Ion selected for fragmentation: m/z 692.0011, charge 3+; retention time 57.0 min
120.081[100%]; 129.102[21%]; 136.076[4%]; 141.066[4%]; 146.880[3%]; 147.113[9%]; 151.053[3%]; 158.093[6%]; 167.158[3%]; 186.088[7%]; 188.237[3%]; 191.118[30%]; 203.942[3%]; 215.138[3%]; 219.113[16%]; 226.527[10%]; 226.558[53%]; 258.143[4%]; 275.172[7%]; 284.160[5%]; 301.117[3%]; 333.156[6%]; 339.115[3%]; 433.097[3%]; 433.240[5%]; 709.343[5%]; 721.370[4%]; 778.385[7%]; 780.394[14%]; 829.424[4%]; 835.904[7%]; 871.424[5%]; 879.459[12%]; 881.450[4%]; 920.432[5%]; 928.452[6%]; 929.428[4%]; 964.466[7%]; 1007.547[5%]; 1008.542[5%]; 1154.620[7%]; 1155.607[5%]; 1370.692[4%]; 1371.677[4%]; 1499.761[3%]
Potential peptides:
1. FANADNASEFKVAFESAQK [99%]
Modified residues: none
Molecular formula: C92H136N24O31
Monoisotopic mass: 2072.9803 Da
Precursor mass error: +0.5 ppm
Matched intensity: 68%
Backbone bonds with an ion: 14 of 18
Source protein: RanBD1 domain-containing protein (FOMPIDRAFT_1026500, S8F3M4)
Residues: 133-151
Peaks accounted for:
120.081[100%] [immonium F]; 129.102[21%] [y1-H2O]; 136.076[4%] [none]; 141.066[4%] [none]; 146.880[3%] [none]; 147.113[9%] [y1]; 151.053[3%] [none]; 158.093[6%] [int AN-CO]; 167.158[3%] [none]; 186.088[7%] [int AN]; 188.237[3%] [none]; 191.118[30%] [a2]; 203.942[3%] [none]; 215.138[3%] [none]; 219.113[16%] [b2]; 226.527[10%] [none]; 226.558[53%] [none]; 258.143[4%] [y2-NH3]; 275.172[7%] [y2]; 284.160[5%] [none]; 301.117[3%] [int NAD]; 333.156[6%] [b3]; 339.115[3%] [none]; 433.097[3%] [none]; 433.240[5%] [y4]; 709.343[5%] [y6]; 721.370[4%] [y13^2]; 778.385[7%] [y14^2]; 780.394[14%] [y7]; 829.424[4%] [none]; 835.904[7%] [y15^2]; 871.424[5%] [y16^2]; 879.459[12%] [y8]; 881.450[4%] [none]; 920.432[5%] [none]; 928.452[6%] [y17^2]; 929.428[4%] [none]; 964.466[7%] [none]; 1007.547[5%] [y9]; 1008.542[5%] [y9 isotope]; 1154.620[7%] [y10]; 1155.607[5%] [none]; 1370.692[4%] [y12]; 1371.677[4%] [none]; 1499.761[3%] [none]

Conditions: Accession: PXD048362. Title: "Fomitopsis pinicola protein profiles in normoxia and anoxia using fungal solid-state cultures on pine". The sample was obtained from Fomitopsis pinicola. Proteins were digested with trypsin. Spectra were acquired on Orbitrap Exploris 480.